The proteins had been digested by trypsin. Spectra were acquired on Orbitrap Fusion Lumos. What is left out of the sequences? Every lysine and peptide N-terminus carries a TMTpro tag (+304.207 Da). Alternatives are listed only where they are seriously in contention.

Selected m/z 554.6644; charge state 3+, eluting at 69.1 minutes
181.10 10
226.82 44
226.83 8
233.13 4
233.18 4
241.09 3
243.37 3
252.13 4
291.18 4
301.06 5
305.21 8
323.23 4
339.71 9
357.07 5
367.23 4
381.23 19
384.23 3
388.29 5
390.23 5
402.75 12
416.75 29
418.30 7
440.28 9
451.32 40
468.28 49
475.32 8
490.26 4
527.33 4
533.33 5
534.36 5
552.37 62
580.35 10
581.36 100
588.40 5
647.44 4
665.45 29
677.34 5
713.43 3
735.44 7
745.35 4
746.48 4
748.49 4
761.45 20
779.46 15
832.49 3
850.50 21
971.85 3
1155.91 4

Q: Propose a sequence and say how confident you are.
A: YLPTAM(+15.99)LTK [0.99]

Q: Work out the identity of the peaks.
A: 305.21 (intact tag), 440.28 (a(1)), 451.32 (y(1)), 468.28 (b(1)), 533.33 (precursor-CH4SO+++), 534.36 (y(2)-H2O), 552.37 (y(2)), 581.36 (b(2)), 647.44 (y(3)-H2O), 665.45 (y(3)), 748.49 (y(4)-CH4SO), 761.45 (b(4)-H2O), 779.46 (b(4)), 832.49 (b(5)-H2O), 850.50 (b(5))

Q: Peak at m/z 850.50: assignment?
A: The ion b(5) gives the peak at m/z 850.50; it corresponds to the first 5 residues (YLPTA), charge 1+.

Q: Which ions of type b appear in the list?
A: b1, b2, b4 and b5.

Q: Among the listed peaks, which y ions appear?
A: y1, y2 and y3.

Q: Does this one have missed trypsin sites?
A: It has none.